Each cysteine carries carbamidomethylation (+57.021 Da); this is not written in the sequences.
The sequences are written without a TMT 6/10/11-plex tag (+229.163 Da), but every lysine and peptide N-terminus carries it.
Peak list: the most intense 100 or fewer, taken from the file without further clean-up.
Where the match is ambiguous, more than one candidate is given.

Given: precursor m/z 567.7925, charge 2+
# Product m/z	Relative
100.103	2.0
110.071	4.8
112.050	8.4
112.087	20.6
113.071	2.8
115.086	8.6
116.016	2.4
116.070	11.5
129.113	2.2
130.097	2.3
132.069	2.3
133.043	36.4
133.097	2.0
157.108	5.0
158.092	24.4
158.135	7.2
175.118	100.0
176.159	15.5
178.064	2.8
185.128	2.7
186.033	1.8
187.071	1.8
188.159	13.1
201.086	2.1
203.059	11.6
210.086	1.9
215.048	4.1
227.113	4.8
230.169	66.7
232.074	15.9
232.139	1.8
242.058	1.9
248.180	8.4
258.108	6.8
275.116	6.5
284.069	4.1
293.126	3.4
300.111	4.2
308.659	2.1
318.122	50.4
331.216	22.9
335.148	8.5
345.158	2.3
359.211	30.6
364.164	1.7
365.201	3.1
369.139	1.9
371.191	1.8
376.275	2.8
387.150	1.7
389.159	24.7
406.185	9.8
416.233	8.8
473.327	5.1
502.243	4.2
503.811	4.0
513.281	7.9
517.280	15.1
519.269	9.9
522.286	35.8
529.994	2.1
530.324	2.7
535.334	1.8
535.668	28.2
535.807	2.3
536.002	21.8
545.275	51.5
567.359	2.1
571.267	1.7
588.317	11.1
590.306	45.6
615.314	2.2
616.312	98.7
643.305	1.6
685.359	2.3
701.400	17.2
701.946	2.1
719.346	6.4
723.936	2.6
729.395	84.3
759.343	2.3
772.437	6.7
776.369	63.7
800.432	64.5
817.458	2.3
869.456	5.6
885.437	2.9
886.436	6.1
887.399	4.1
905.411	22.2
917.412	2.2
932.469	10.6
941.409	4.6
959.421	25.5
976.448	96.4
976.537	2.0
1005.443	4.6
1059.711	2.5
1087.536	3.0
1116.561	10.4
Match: EGEALACR
Conf.: 99%
Chemical formula: C43[13C]4H80N13[15N]O16S | Calculated monoisotopic mass: 1133.5702 Da | Mass error: +0.2 ppm | Intensity explained: 66% | Backbone bonds with an ion: 7 of 7 | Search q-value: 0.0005 | Order not shown by the fragments: none
Marked peaks: 175.12 is y1, 335.15 is y2, 406.19 is y3, 519.27 is y4, 590.31 is y5, 719.35 is y6, 776.37 is y7, 359.21 is b1, 416.23 is b2, 545.28 is b3, 616.31 is b4, 729.40 is b5, 800.43 is b6, 157.11 is y1-H2O, 158.09 is y1-NH3, 318.12 is y2-NH3, 389.16 is y3-NH3, 502.24 is y4-NH3, 759.34 is y7-NH3, 331.22 is a1, 517.28 is a3, 588.32 is a4, 701.40 is a5, 772.44 is a6, 185.13 is int(AL), 187.07 is int(GE), 201.09 is int(EA), 232.07 is int(AC), 258.11 is int(GEA), 345.16 is int(LAC), 371.19 is int(GEAL), 112.09 is Imm-R-NH3, 129.11 is Imm-R, 133.04 is Imm-C(cam), 230.17 is whole tag

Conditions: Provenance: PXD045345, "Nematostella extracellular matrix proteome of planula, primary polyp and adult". Derived from Nematostella vectensis. Digestion: trypsin. Run on Q Exactive.